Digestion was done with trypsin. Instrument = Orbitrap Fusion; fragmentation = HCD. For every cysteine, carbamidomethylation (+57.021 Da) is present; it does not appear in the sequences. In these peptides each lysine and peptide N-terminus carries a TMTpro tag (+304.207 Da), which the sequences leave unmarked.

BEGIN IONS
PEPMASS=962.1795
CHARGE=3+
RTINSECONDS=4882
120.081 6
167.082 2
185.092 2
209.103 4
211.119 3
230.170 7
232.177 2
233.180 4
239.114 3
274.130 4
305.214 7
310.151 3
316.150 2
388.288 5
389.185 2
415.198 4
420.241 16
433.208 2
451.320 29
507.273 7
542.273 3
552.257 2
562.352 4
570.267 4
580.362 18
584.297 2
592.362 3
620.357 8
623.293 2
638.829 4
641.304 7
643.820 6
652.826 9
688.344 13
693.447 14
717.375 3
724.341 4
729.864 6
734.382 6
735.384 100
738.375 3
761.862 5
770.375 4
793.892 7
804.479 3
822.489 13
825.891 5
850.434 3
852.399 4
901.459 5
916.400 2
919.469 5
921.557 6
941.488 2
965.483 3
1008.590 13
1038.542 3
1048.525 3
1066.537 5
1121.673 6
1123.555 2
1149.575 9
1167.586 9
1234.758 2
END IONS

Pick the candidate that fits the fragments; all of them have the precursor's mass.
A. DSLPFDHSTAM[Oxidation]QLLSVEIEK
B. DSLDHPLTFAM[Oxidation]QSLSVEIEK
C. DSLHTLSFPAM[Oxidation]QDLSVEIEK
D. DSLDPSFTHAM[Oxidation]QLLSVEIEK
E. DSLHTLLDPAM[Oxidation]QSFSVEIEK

Final answer: D, DSLDPSFTHAM[Oxidation]QLLSVEIEK.

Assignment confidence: almost certain, 99%
Marked peaks: 120.08 is imm. F, 167.08 is internal PS-18, 185.09 is internal PS, 209.10 is internal HA, 211.12 is internal TH-28, 239.11 is internal TH, 305.21 is cleaved tag, 310.15 is internal THA, 316.15 is internal SLD, 389.19 is internal M[Oxidation]QL, 420.24 is b1, 433.21 is internal PSFT, 451.32 is y1, 507.27 is b2, 562.35 is y2-18, 570.27 is internal PSFTH, 580.36 is y2, 592.36 is a3, 620.36 is b3, 641.30 is internal PSFTHA, 643.82 is b9-18^2, 652.83 is b9^2, 688.34 is b10^2, 693.45 is y3, 717.38 is b4-18, 735.38 is b4, 761.86 is b11^2, 804.48 is y4-18, 822.49 is y4, 825.89 is b12^2, 901.46 is b6-18, 919.47 is b6, 921.56 is y5, 1008.59 is y6, 1038.54 is a7, 1048.53 is b7-18, 1066.54 is b7, 1121.67 is y7, 1149.58 is b8-18, 1167.59 is b8, 1234.76 is y8